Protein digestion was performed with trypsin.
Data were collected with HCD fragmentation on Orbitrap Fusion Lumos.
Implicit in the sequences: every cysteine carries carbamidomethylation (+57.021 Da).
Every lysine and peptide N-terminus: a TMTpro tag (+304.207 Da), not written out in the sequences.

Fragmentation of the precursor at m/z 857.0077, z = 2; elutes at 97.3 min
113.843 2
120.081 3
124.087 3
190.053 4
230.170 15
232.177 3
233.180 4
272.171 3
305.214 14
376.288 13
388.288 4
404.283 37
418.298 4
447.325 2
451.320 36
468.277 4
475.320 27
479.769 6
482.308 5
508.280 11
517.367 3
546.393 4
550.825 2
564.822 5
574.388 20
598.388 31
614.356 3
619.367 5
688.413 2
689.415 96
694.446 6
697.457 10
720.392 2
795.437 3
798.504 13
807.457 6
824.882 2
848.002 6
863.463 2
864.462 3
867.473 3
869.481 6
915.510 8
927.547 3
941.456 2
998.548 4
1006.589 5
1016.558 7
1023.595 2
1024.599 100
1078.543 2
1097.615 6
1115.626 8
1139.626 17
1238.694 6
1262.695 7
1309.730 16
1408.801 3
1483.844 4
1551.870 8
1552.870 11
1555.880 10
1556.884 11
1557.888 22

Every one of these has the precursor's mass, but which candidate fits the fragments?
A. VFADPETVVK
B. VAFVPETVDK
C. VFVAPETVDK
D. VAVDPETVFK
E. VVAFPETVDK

D (VAVDPETVFK).

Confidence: 0.99
Matched peaks: 120.08 immonium F, 305.21 cleaved tag, 376.29 a1, 404.28 b1, 447.33 a2, 451.32 y1, 475.32 b2, 546.39 a3, 574.39 b3, 598.39 y2, 689.42 b4, 697.46 y3, 798.50 y4, 848.00 p-H2O++, 915.51 b6, 927.55 y5, 998.55 b7-H2O, 1006.59 y6-H2O, 1016.56 b7, 1024.60 y6, 1097.62 b8-H2O, 1115.63 b8, 1139.63 y7, 1238.69 y8, 1262.70 b9, 1309.73 y9